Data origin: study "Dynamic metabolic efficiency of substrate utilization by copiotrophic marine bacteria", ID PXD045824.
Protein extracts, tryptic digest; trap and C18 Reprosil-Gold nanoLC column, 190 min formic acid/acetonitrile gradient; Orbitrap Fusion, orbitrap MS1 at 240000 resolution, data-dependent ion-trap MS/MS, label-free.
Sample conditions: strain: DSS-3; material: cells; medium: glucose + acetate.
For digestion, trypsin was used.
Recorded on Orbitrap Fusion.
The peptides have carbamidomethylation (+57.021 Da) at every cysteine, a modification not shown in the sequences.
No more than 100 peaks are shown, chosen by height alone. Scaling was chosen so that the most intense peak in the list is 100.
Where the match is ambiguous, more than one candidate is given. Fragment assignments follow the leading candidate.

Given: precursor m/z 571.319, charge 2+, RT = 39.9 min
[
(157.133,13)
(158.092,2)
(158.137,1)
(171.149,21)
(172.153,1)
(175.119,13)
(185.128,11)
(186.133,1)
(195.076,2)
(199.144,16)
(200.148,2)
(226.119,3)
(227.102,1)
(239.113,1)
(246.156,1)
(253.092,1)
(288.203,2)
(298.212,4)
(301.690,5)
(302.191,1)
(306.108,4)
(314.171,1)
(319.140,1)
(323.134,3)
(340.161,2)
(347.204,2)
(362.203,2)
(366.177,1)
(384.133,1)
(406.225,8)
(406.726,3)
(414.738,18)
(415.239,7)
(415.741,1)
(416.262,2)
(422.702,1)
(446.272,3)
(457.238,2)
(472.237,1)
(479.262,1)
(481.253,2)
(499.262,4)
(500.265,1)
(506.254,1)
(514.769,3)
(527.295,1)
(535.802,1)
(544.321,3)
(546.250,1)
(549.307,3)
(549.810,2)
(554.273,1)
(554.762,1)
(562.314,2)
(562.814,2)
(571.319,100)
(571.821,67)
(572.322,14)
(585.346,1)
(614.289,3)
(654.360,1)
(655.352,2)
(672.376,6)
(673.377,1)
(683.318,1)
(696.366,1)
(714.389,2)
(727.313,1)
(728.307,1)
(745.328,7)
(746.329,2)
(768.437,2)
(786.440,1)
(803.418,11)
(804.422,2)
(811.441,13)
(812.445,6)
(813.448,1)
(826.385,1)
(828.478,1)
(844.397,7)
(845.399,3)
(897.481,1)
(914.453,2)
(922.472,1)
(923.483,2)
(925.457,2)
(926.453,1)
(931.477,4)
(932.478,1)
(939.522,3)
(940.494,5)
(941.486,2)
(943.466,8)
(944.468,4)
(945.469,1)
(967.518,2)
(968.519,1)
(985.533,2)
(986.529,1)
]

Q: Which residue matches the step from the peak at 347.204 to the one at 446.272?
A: Delta = 99.068; match: valine (V) (residue mass 99.068).

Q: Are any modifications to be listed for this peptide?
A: No, nothing to report.

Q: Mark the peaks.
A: 175.119 (y1 +R) | 246.156 (y2 +A) | 347.204 (y3 +T) | 446.272 (y4 +V) | 301.690 (y5^2 +R) | 414.738 (y7^2 +PE) | 479.262 (y8^2 +E) | 535.802 (y9^2 +L) | 185.128 (b2 +AL) | 314.171 (b3 +E) | 696.366 (b6 +PER) | 967.518 (b9 +VTA) | 158.092 (y1-NH3) | 585.346 (y5-NH3) | 714.389 (y6-NH3) | 811.441 (y7-NH3) | 406.225 (y7-NH3^2) | 157.133 (a2) | 939.522 (a9) | 562.314 (p-H2O^2) | 571.319 (p^2) | 654.360 (internal PERVTA) | 158.137 (a2+i) | 186.133 (b2+i) | 302.191 (y5^2+i) | 406.726 (y7-NH3^2+i) | 415.239 (y7^2+i) | 415.741 (y7^2+2i) | 562.814 (p-H2O^2+i) | 571.821 (p^2+i) | 572.322 (p^2+2i) | 812.445 (y7-NH3+i) | 813.448 (y7-NH3+2i) | 968.519 (b9+i)

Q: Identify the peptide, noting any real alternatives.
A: ALEPERVTAR (99%)
Looks chimeric with: VVVVMDHTNK, charge 2, m/z 571.30; its peaks: 199.144 (b2) | 298.212 (b3) | 362.203 (y3) | 499.262 (y4) | 614.289 (y5) | 745.328 (y6) | 844.397 (y7) | 943.466 (y8)